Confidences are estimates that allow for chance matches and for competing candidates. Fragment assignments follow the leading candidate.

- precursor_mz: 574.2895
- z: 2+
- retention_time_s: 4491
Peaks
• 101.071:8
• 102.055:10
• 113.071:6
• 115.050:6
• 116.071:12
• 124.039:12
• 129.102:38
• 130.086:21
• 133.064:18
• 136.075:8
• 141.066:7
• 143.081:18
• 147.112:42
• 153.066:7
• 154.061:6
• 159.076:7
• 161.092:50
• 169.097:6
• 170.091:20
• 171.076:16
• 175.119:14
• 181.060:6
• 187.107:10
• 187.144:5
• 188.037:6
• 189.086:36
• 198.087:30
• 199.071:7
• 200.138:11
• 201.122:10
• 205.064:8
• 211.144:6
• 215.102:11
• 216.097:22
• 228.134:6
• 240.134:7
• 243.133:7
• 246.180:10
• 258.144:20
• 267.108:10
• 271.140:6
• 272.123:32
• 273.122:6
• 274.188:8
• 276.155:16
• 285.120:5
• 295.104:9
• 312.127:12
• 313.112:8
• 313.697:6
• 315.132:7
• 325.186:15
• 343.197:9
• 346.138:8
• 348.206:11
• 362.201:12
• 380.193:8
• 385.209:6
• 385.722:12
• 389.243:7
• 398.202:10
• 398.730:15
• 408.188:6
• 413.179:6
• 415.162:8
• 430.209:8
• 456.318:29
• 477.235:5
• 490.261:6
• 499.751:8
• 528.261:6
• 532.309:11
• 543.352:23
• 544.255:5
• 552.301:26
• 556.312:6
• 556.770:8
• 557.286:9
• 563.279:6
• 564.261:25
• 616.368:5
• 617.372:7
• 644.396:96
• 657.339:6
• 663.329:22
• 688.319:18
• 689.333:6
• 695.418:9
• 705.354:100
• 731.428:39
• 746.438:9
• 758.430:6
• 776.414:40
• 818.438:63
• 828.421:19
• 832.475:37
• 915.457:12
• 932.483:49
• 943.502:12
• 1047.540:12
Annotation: imm E (102.055), b2+ (115.050), y1-H2O+ (129.102), y1-NH3+ (130.086), imm Y (136.075), y1+ (147.112), b3-H2O+ (198.087), b3+ (216.097), y2-H2O+ (258.144), y2+ (276.155), b4-H2O+ (312.127), b4-NH3+ (313.112), internal-IH[Oxidation]Y (430.209), y4+ (552.301), y5+ (705.354), y6+ (818.438), y7-NH3+ (915.457), y7+ (932.483)
Interpretation: GGTNIH[Oxidation]YLEK (good, 90%)
Chemical formula: C50H78N14O17
Calculated monoisotopic mass: 1146.5669 Da
Precursor mass error: -2.2 ppm
Explained intensity: 31%
Measured neutral mass: 1146.564 Da

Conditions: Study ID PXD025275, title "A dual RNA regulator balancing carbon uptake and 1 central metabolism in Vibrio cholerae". In terms of species, the sample is from Vibrio cholerae O1 biovar El Tor str. N16961. Experimental condition: material: cell lysate immunoprecipitate; genotype: wild type with SPA-tagged vcdP over-expression plasmid; treatment: anti-FLAG pull-down; medium: LB; time: mid-log phase. Cleaved with trypsin. Instrument and fragmentation method: Q Exactive Plus, HCD.